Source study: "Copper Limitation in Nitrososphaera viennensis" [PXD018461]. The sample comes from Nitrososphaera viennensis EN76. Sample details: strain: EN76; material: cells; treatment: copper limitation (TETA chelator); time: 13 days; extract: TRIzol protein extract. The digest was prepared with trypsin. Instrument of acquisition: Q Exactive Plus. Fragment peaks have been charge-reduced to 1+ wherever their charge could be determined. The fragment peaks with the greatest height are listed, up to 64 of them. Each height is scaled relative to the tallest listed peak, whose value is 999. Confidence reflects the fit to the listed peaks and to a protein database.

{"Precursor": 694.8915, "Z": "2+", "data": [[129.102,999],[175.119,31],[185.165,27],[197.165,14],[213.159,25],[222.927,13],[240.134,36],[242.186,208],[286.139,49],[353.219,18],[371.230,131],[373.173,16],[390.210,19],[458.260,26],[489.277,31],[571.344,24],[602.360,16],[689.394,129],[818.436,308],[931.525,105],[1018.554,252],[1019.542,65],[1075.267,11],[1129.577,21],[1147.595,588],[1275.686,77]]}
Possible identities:
1) LKESIESLVNTR (confident, 99%)
Calculated monoisotopic mass: 1387.7671 Da | Species: Nitrososphaera viennensis | Measured neutral mass: 1387.768 Da
Matched peaks: 175.119 y1, 185.165 internal LV-CO, 213.159 internal LV, 242.186 b2, 353.219 b3-H2O, 371.230 b3, 390.210 y3, 458.260 b4, 489.277 y4, 571.344 b5, 602.360 y5, 689.394 y6, 818.436 y7, 931.525 y8, 1018.554 y9, 1129.577 y10-H2O, 1147.595 y10, 1275.686 y11